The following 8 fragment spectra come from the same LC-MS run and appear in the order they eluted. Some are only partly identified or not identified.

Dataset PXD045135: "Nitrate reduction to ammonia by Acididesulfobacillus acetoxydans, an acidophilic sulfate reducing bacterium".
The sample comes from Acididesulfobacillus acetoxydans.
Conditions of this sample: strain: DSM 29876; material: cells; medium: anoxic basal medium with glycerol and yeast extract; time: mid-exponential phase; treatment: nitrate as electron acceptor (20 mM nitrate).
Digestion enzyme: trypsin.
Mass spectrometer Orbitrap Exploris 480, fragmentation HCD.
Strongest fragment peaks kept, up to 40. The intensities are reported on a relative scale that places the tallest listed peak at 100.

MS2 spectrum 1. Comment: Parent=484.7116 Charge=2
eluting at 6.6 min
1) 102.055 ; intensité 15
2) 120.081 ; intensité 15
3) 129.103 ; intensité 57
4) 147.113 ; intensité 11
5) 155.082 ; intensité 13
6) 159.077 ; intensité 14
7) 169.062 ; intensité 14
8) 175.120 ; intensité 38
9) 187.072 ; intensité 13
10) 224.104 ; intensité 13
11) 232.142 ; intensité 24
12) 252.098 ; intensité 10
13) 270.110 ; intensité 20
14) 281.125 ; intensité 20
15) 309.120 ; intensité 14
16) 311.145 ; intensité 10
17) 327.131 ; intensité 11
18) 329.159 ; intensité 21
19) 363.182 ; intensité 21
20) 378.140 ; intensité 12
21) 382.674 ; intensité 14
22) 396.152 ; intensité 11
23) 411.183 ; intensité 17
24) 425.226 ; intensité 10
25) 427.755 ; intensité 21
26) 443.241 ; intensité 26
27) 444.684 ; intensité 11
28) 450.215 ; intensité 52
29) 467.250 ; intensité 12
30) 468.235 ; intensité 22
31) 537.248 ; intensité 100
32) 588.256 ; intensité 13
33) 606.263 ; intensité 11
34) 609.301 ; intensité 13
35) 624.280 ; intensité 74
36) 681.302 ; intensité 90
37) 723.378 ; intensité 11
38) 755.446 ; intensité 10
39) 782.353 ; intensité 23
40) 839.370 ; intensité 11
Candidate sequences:
  EGTGSSSMGR [high]
Explained intensity: 60%
Source protein: 4Fe-4S ferredoxin, iron-sulphur binding, conserved site (DEACI_1303, A0A8S0X498)
Matched peaks:
102.055 a1+
159.077 a2+
169.062 b2-H2O+
175.120 y1+
187.072 b2+
232.142 y2+
270.110 b3-H2O+
327.131 b4-H2O+
363.182 y3+
382.674 y8-H2O++
411.183 y9-H2O++
450.215 y4+
537.248 y5+
624.280 y6+
681.302 y7+
782.353 y8+
839.370 y9+

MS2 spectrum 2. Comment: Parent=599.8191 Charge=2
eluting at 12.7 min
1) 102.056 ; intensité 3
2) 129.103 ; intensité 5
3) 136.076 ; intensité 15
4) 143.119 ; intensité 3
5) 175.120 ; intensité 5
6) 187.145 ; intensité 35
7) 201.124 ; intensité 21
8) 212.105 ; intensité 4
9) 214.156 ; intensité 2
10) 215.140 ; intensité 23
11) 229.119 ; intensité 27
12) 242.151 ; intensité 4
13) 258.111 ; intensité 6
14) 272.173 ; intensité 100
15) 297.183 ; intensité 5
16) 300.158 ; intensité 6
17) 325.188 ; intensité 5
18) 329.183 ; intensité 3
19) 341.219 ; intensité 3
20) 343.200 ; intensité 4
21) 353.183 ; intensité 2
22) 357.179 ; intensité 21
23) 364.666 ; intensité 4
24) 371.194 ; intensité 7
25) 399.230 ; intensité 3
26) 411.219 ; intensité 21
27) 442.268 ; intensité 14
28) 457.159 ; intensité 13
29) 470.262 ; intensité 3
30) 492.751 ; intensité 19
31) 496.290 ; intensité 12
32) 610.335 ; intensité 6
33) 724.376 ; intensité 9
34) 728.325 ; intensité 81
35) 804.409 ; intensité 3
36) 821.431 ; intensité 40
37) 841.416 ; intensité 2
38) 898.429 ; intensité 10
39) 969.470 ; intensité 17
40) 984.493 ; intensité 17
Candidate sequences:
  TIYPNNPH(ox)VK [medium]
  TIYPNNP(ox)HVK [very low]
The peaks do not settle the modification site.
Matched peaks (first sequence):
129.103 y1-H2O+
136.076 imm(Y)
187.145 a2+
215.140 b2+
411.219 y7++
492.751 y8++
496.290 y4+
610.335 y5+
724.376 y6+
804.409 y7-NH3+
821.431 y7+
984.493 y8+

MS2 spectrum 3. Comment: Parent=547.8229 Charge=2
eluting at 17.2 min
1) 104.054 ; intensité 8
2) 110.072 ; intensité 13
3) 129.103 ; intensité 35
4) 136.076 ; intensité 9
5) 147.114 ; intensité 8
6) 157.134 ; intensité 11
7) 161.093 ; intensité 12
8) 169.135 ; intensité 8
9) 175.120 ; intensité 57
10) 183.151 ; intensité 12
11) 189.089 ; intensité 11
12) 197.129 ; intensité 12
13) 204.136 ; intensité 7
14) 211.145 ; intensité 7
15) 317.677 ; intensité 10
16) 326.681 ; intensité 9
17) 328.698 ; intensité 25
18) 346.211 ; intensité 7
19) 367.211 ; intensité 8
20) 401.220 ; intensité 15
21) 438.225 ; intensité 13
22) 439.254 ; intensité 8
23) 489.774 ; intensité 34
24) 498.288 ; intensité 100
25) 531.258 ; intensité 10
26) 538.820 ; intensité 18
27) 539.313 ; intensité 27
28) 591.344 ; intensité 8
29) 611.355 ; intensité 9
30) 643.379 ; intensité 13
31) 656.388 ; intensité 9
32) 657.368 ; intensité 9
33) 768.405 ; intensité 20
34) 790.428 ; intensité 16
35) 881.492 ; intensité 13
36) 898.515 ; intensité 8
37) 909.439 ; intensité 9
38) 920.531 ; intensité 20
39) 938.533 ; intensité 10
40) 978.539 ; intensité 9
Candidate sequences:
  VPIEVRPER [high]
Explained intensity: 62%
Source protein: Small ribosomal subunit protein uS7 (rpsG, A0A8S0XVA0)
Matched peaks:
169.135 a2+
175.120 y1+
183.151 internal PI-CO
197.129 b2+
211.145 internal PI
328.698 y5++
401.220 y3+
439.254 b4+
489.774 y8-NH3++
498.288 y8++
538.820 prec-H2O++
539.313 prec-NH3++
656.388 y5+
768.405 y6-NH3+
881.492 y7-NH3+
898.515 y7+
920.531 b8+
978.539 y8-NH3+

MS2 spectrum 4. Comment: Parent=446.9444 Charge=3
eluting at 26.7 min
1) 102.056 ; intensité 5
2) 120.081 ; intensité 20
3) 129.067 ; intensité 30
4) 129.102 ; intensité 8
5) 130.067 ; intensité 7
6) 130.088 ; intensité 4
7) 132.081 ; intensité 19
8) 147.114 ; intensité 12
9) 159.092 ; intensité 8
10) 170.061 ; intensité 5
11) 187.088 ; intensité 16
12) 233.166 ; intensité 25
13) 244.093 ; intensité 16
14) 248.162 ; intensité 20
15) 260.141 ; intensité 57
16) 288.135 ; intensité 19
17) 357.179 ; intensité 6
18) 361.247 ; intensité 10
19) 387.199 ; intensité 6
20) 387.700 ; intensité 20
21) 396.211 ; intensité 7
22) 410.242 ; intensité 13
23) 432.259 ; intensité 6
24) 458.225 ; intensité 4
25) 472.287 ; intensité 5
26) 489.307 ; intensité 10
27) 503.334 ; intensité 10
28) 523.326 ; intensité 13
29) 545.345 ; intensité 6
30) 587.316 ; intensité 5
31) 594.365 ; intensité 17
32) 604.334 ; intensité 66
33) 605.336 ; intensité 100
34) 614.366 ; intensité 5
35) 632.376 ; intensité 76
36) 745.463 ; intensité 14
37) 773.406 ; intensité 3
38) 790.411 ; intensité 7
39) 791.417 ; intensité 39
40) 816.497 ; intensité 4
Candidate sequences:
  QVS(-h2o)LLALESIRK [medium]
Matched peaks:
102.056 imm(E)
129.102 y1-H2O+
130.088 y1-NH3+
147.114 y1+
410.242 b4+
503.334 y4+
523.326 b5+
594.365 b6+
614.366 y5-H2O+
632.376 y5+
745.463 y6+
816.497 y7+

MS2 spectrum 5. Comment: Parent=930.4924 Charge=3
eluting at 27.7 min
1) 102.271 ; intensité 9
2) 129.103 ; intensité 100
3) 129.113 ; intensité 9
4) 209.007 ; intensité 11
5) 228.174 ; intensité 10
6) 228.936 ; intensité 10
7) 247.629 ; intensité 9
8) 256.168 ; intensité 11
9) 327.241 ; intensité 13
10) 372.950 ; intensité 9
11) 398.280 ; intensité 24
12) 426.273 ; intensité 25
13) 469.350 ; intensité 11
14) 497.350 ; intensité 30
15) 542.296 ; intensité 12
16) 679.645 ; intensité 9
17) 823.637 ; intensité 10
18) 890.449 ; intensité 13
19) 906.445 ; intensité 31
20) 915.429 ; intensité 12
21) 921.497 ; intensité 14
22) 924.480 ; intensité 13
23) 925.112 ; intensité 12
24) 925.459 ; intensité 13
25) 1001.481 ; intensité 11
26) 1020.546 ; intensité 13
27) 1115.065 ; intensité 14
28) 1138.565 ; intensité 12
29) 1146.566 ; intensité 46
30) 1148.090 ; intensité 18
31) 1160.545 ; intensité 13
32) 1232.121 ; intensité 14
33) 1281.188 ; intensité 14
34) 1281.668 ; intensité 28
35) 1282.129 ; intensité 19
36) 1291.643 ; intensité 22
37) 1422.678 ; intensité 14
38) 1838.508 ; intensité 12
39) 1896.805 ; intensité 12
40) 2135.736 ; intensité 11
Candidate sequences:
  VKVGLPWEKDTLMGSQINQM(ox)QLEK via the M+1 peak [fairly high]
Explained intensity: 44%
Source protein: Aldehyde dehydrogenase B (DEACI_0771, A0A8S0WW96)
Matched peaks:
129.103 y1-H2O+
228.174 b2+
327.241 b3+
398.280 internal KVGL
497.350 b5+
906.445 y7+
924.480 prec-NH3+++
1146.566 y19++
1291.643 y11+
1422.678 y12+

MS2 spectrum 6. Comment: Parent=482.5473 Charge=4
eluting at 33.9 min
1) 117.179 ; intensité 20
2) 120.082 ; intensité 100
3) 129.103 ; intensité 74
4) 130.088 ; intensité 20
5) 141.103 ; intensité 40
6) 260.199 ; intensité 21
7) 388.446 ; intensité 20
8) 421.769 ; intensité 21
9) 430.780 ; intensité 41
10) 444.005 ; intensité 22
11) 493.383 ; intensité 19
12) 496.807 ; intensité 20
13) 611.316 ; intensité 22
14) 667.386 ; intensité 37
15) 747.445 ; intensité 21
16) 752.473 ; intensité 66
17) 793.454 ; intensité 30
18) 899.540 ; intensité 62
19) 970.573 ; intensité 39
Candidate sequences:
  KIHLGPTLPAFLS(-h2o)PNVLK [very low]
Matched peaks:
120.082 imm(F)
129.103 y1-H2O+
130.088 y1-NH3+
260.199 y2+
421.769 b8-H2O++
430.780 b8++
747.445 b7+
752.473 y7+
899.540 y8+
970.573 y9+

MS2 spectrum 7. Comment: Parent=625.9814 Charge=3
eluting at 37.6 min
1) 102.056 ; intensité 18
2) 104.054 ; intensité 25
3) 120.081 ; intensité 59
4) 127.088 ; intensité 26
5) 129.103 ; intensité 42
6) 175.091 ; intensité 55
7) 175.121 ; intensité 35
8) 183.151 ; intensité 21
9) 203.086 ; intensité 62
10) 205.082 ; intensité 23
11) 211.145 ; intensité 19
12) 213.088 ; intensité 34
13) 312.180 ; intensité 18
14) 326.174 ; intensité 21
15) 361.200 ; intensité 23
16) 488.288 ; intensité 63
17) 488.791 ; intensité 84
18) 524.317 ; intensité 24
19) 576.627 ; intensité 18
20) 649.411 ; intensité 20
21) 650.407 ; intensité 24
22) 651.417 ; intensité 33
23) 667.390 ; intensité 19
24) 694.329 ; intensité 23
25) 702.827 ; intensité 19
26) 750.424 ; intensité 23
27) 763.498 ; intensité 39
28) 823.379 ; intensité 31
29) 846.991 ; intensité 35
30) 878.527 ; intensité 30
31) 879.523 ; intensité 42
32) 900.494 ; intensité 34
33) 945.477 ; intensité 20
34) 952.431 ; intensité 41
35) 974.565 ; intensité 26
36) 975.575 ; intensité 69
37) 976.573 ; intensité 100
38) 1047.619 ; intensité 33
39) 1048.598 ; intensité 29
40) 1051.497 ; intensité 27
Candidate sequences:
  FPLLSDQEMM(ox)ELLHR via the M+1 peak [low]
  FPLLSDQEM(ox)MELLHR via the M+1 peak [very low]
The peaks do not settle the modification site.
Matched peaks (first sequence):
102.056 imm(E)
104.054 imm(M)
120.081 imm(F)
175.121 y1+
312.180 y2+
576.627 y14+++
667.390 y5+
702.827 y11++
945.477 y7+

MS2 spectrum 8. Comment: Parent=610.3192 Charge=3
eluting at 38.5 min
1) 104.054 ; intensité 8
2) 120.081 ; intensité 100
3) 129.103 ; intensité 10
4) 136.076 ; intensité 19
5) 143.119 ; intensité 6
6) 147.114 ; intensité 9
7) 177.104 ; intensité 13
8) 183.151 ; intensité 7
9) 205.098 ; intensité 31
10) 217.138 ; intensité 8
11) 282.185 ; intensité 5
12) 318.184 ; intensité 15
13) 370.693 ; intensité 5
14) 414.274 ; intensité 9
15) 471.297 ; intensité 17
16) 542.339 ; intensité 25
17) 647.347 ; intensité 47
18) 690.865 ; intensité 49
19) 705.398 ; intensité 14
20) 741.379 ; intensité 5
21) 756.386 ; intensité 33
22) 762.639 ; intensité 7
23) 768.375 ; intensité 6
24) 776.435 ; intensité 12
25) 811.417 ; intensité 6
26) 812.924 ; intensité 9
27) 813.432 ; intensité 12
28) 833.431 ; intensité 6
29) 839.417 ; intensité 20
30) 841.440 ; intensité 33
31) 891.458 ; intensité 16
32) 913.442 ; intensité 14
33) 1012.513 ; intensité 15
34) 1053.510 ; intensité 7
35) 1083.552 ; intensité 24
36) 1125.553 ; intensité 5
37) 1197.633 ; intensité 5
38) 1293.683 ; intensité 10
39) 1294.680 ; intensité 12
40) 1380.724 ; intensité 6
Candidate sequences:
  FGLMSPLAVDAYAGPGLK, carrying a sodium ion in place of a proton (+21.982 Da) at an undetermined site [fairly high]
Source protein: Carbon monoxide dehydrogenase (DEACI_1305, A0A8S0WZ83)
Matched peaks:
104.054 imm(M)
120.081 imm(F)
129.103 y1-H2O+
136.076 imm(Y)
147.114 y1+
177.104 a2+
205.098 b2+
282.185 internal PLA
318.184 b3+
414.274 y4+
471.297 y5+
542.339 y6+
647.347 y13++
690.865 y14++
705.398 y7+
756.386 y15++
776.435 y8+
812.924 y16++
813.432 y16++ isotope
841.440 y17++
913.442 y9+
1012.513 y10+
1053.510 b10+
1083.552 y11+
1293.683 y13+
1294.680 y13+ isotope
1380.724 y14+